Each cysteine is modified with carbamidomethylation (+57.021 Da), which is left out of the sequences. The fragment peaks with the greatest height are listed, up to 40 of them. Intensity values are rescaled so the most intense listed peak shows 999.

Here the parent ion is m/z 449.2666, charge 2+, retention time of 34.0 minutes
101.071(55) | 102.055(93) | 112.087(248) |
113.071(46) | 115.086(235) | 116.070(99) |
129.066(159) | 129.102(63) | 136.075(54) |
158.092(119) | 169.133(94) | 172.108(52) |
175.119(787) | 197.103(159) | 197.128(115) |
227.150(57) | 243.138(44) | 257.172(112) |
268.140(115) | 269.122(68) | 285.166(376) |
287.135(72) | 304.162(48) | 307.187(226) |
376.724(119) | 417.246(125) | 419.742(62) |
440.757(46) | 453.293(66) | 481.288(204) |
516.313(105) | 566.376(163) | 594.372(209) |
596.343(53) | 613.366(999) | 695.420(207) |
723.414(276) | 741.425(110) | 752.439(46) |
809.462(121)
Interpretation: AGRPVIER (prob. 99%)
Modifications: none | Formula: C38H68N14O11 | Calculated mass: 896.5192 Da | Mass error: -0.6 ppm | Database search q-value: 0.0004 | Protein: Small ribosomal subunit protein uS8 (rpsH, Q1LI51) | Residues: 68-75 | Organism: Cupriavidus metallidurans | Cleavage: one end was not made by the enzyme | Residues the ladder does not order: A1-G2
Peak identities: 101.07 is a2, 102.06 is immonium E, 112.09 is immonium R-NH3, 129.07 is b2, 158.09 is y1-NH3, 169.13 is internal PV-CO, 175.12 is y1, 197.13 is internal PV, 257.17 is a3, 268.14 is b3-NH3, 285.17 is b3, 287.14 is y2-NH3, 304.16 is y2, 307.19 is y5++, 376.72 is y6-NH3++, 417.25 is y3, 440.76 is precursor-NH3++, 453.29 is a5, 481.29 is b5, 516.31 is y4, 566.38 is a6, 594.37 is b6, 596.34 is y5-NH3, 613.37 is y5, 695.42 is a7, 723.41 is b7, 752.44 is y6-NH3, 809.46 is y7-NH3

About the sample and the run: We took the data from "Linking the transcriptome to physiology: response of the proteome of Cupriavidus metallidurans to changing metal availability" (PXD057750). The sample analysed here came from Cupriavidus metallidurans CH34. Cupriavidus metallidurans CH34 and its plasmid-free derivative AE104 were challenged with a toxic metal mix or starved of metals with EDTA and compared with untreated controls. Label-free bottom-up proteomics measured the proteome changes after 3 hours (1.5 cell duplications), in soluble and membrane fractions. Conditions of this sample: medium: Tris-buffered mineral salt medium with sodium gluconate. Protease used: trypsin. The mass spectrometer used was Orbitrap Exploris 480, with HCD as the fragmentation method.